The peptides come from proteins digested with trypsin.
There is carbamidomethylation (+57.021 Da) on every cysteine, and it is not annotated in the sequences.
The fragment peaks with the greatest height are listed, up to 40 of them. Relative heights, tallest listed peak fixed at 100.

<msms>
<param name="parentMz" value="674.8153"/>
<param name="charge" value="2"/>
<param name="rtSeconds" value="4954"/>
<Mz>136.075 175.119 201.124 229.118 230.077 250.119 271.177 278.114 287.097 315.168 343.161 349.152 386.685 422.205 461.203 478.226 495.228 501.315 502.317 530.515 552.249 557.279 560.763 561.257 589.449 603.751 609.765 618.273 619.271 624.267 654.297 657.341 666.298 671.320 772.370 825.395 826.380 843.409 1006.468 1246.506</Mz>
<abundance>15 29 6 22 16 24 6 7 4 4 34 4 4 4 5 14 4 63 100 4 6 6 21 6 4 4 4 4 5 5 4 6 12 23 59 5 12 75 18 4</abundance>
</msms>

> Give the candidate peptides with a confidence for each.
LDNYTTNNHTR (confidence 0.99)

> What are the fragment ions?
175.119	y_1 +R
843.409	y_7
422.205	y_7++
1006.468	y_8 +Y
560.763	y_9++ +N
618.273	y_10++ +D
229.118	b_2 +LD
343.161	b_3 +N
825.395	y_7-H2O
826.380	y_7-NH3
495.228	y_8-NH3++
552.249	y_9-NH3++
609.765	y_10-NH3++
201.124	a_2
315.168	a_3
666.298	precursor-NH3++
230.077	int DN
250.119	int NY-CO
278.114	int NY
136.075	immonium Y

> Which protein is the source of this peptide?
Cag pathogenicity island protein 26 (cagA, A0A2Z5W9M7, Helicobacter pylori), residues 1058 to 1068.

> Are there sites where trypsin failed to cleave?
Missed cleavages: none.